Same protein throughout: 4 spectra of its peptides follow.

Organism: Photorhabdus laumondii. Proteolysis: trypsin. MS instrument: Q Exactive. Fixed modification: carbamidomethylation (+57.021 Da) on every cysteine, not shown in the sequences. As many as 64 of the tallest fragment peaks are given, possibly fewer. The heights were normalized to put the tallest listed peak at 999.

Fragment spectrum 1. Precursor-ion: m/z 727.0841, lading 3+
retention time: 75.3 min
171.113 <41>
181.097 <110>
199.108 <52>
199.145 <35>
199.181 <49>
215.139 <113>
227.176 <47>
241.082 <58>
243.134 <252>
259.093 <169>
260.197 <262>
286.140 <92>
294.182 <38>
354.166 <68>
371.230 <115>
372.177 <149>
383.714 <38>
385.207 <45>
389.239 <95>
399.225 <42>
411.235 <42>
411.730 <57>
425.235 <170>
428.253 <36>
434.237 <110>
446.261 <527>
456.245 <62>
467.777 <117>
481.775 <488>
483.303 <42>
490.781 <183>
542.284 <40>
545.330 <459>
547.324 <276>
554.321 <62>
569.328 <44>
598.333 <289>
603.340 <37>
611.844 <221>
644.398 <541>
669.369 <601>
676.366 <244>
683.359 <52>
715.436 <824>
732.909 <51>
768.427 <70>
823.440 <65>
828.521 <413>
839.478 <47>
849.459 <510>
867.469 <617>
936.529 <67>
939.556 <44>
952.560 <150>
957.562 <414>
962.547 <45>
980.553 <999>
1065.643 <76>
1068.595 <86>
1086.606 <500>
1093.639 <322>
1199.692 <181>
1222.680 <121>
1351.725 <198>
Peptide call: RLNVDAPTLLEELAVVGEIK, 0.99
Annotated peaks: 260.197: y2; 389.239: y3; 446.261: y4; 545.330: y5; 644.398: y6; 715.436: y7; 828.521: y8; 957.562: y9; 1086.606: y10; 1199.692: y11; 483.303: b4; 598.333: b5; 669.369: b6; 383.714: b7(2+); 867.469: b8; 434.237: b8(2+); 980.553: b9; 490.781: b9(2+); 1093.639: b10; 547.324: b10(2+); 1222.680: b11; 611.844: b11(2+); 1351.725: b12; 676.366: b12(2+); 732.909: b13(2+); 768.427: b14(2+); 371.230: y3-H2O; 428.253: y4-H2O; 939.556: y9-H2O; 1068.595: y10-H2O; 849.459: b8-H2O; 425.235: b8-H2O(2+); 962.547: b9-H2O; 481.775: b9-H2O(2+); 839.478: a8; 952.560: a9; 1065.643: a10; 171.113: int. AV; 181.097: int. PT-H2O; 199.108: int. PT; 199.145: int. VV; 199.181: int. LL-CO; 215.139: int. TL; 227.176: int. LL; 241.082: int. EE-H2O; 243.134: int. LE; 259.093: int. EE; 286.140: int. VDA; 354.166: int. LEE-H2O; 372.177: int. LEE; 385.207: int. VVGE; 399.225: int. VGEI; 554.321: int. PTLLE; 683.359: int. PTLLEE

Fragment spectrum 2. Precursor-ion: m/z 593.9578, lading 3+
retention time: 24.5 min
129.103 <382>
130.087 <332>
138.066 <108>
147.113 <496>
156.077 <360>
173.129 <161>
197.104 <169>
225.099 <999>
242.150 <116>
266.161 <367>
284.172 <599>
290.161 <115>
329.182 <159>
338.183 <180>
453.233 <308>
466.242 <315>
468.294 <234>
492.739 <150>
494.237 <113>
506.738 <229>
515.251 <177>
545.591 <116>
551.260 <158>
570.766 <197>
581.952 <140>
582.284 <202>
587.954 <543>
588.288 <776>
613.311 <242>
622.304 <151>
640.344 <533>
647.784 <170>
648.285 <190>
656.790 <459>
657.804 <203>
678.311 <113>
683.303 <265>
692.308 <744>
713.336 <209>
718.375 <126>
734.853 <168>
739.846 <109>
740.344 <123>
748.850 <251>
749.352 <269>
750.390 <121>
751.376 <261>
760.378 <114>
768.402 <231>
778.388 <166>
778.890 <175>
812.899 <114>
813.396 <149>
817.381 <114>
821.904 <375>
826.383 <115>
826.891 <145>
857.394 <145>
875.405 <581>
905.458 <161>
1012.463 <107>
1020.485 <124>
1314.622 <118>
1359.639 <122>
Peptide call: HSIQFFDHQGDALHK, 0.99
Annotated peaks: 147.113: y1; 284.172: y2; 468.294: y4; 640.344: y6; 768.402: y7; 905.458: y8; 453.233: y8(2+); 1020.485: y9; 1314.622: y11; 778.388: y13(2+); 821.904: y14(2+); 225.099: b2; 338.183: b3; 466.242: b4; 613.311: b5; 760.378: b6; 875.405: b7; 1012.463: b8; 506.738: b8(2+); 570.766: b9(2+); 656.790: b11(2+); 692.308: b12(2+); 748.850: b13(2+); 817.381: b14(2+); 129.103: y1-H2O; 130.087: y1-NH3; 266.161: y2-H2O; 750.390: y7-H2O; 751.376: y7-NH3; 713.336: y12-NH3(2+); 812.899: y14-H2O(2+); 813.396: y14-NH3(2+); 857.394: b7-H2O; 647.784: b11-H2O(2+); 683.303: b12-H2O(2+); 739.846: b13-H2O(2+); 740.344: b13-NH3(2+); 197.104: a2; 587.954: prec-H2O(3+); 588.288: prec-NH3(3+); 242.150: int. IQ; 329.182: int. SIQ; 648.285: b11-H2O(2+) 13C; 749.352: b13(2+) 13C; 778.890: y13(2+) 13C

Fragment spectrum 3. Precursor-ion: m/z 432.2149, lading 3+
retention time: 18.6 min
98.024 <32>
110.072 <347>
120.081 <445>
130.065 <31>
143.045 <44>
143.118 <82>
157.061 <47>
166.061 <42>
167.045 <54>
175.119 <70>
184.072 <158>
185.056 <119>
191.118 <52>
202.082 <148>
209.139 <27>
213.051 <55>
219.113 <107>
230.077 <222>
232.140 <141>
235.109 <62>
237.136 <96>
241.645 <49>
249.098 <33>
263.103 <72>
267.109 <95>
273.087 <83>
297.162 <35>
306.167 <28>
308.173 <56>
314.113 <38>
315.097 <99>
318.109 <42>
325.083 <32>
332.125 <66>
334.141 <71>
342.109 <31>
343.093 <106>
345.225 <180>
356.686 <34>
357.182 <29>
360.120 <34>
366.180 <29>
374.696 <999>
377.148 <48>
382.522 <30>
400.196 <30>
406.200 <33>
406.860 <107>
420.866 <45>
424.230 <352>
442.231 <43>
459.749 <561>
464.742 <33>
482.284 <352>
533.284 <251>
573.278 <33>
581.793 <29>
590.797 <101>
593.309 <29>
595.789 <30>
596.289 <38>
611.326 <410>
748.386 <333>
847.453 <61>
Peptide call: NDFAVHEHIGR, 0.99
Annotated peaks: 175.119: y1; 232.140: y2; 345.225: y3; 482.284: y4; 241.645: y4(2+); 611.326: y5; 306.167: y5(2+); 748.386: y6; 374.696: y6(2+); 847.453: y7; 424.230: y7(2+); 459.749: y8(2+); 533.284: y9(2+); 590.797: y10(2+); 230.077: b2; 377.148: b3; 297.162: y5-H2O(2+); 366.180: y6-NH3(2+); 581.793: y10-H2O(2+); 213.051: b2-NH3; 360.120: b3-NH3; 202.082: a2; 191.118: int. FA-CO; 209.139: int. VH-CO; 219.113: int. FA; 235.109: int. DF-CO; 237.136: int. VH; 249.098: int. HE-H2O; 263.103: int. DF; 267.109: int. HE; 308.173: int. AVH; 334.141: int. DFA; 110.072: imm(H); 120.081: imm(F)

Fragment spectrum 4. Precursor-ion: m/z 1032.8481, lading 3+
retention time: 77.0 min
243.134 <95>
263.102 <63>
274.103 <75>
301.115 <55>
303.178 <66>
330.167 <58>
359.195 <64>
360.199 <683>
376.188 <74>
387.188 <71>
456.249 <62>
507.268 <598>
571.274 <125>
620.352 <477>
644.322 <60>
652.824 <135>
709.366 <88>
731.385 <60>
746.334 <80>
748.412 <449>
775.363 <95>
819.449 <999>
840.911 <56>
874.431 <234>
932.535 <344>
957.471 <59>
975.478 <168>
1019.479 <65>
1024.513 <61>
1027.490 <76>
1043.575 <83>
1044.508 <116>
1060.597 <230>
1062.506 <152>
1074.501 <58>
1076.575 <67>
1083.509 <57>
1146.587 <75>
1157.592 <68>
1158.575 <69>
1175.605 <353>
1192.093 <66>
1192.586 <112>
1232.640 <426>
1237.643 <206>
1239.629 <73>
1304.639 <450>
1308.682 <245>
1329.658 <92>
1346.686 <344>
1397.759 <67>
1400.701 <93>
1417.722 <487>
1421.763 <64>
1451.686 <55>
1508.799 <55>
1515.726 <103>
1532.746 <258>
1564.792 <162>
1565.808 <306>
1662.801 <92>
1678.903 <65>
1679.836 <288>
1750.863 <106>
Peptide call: KPTEDGFVTSLELFDANGDQIAQLFGQR, 0.99
Annotated peaks: 303.178: y2; 360.199: y3; 507.268: y4; 620.352: y5; 748.412: y6; 819.449: y7; 932.535: y8; 1060.597: y9; 1232.640: y11; 1346.686: y12; 1532.746: y14; 456.249: b4; 571.274: b5; 775.363: b7; 874.431: b8; 975.478: b9; 1062.506: b10; 1175.605: b11; 1304.639: b12; 652.824: b12(2+); 1417.722: b13; 709.366: b13(2+); 1564.792: b14; 1750.863: b16; 731.385: y6-NH3; 1329.658: y12-NH3; 1515.726: y14-NH3; 957.471: b9-H2O; 1044.508: b10-H2O; 1157.592: b11-H2O; 1158.575: b11-NH3; 1400.701: b13-NH3; 1662.801: b15-NH3; 1074.501: b20-NH3(2+); 243.134: int. LE; 263.102: int. FD; 301.115: int. DAN; 330.167: int. SLE; 376.188: int. LFD

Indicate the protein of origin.
Hemin-degrading factor (GPY51_01925, A0A6L9JJ53).

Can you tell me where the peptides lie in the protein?
RLNVDAPTLLEELAVVGEIK (46-65), NDFAVHEHIGR (70-80), HSIQFFDHQGDALHK (124-138), KPTEDGFVTSLELFDANGDQIAQLFGQR (301-328).

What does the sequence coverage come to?
Sequence coverage: 74/357 residues, 21%.